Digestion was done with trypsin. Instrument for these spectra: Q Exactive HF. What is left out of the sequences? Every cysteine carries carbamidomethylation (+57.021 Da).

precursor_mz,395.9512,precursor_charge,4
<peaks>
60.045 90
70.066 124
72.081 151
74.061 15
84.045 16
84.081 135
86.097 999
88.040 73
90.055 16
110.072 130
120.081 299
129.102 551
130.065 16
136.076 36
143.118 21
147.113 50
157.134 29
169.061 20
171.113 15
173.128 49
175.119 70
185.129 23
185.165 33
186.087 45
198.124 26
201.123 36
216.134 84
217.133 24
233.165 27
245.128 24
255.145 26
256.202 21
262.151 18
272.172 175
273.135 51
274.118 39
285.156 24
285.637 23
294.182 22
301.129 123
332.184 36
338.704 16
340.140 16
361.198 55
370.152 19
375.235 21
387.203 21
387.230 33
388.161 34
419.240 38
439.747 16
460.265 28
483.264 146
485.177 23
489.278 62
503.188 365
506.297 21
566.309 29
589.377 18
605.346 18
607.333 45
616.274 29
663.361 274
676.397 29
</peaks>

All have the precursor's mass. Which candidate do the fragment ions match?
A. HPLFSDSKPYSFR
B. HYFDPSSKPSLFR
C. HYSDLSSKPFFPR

C, sequence HYSDLSSKPFFPR. For the b and y ions, the match counts are 1 for A, 2 for B and 12 for C.

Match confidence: confident
Annotated peaks: 60.05 = imm S, 70.07 = imm P, 84.08 = imm K-NH3, 86.10 = imm L/I, 88.04 = imm D, 110.07 = imm H, 120.08 = imm F, 136.08 = imm Y, 173.13 = internal LS-CO, 175.12 = y1, 198.12 = internal SK-H2O, 201.12 = internal LS, 216.13 = internal SK, 217.13 = internal PF-CO, 245.13 = internal PF, 255.15 = y2-NH3, 272.17 = y2, 273.14 = a2, 301.13 = b2, 332.18 = y5++, 370.15 = b3-H2O, 388.16 = b3, 419.24 = y3, 439.75 = y7++, 483.26 = y8++, 485.18 = b4-H2O, 503.19 = b4, 566.31 = y4, 616.27 = b5, 663.36 = y5